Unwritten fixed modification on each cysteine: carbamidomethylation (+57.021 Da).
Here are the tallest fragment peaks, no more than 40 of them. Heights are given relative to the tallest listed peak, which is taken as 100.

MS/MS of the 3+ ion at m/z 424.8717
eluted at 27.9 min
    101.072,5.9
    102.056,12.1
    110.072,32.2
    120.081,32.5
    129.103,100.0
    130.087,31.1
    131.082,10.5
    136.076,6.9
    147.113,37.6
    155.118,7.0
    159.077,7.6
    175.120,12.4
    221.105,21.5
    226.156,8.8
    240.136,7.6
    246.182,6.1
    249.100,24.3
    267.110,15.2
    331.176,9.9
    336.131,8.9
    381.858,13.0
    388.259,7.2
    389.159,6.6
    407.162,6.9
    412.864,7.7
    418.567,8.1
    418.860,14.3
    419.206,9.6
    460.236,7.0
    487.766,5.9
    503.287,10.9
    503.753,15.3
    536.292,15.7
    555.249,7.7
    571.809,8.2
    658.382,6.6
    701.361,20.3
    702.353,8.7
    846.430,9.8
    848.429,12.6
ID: EHSAFGDRPEK
Match probability: 99%
Mods: none
Elemental formula: C54H81N17O19
Theoretical neutral mass: 1271.5895 Da
Measured neutral mass: 1271.593 Da
Residues whose order the peaks leave open: G6-E10
Marked peaks: 147.113 is y1+ +K, 701.361 is y6+, 848.429 is y7+ +F, 460.236 is y8++ +A, 503.753 is y9++ +S, 381.858 is y10+++ +H, 267.110 is b2+ +EH, 129.103 is y1-H2O+, 130.087 is y1-NH3+, 249.100 is b2-H2O+, 336.131 is b3-H2O+, 102.056 is a1+, 131.082 is int SA-CO, 159.077 is int SA, 110.072 is imm. H, 120.081 is imm. F

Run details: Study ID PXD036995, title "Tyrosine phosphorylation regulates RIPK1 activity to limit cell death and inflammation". The sample comes from Homo sapiens. Experimental condition: strain: HEK293T; material: cells; genotype: overexpression of Flag-tagged human RIPK1; treatment: anti-Flag pull-down of Flag-RIPK1; extract: anti-Flag immunoprecipitate, in-gel tryptic digest. Proteins were digested with trypsin. Acquired on Orbitrap Fusion with HCD.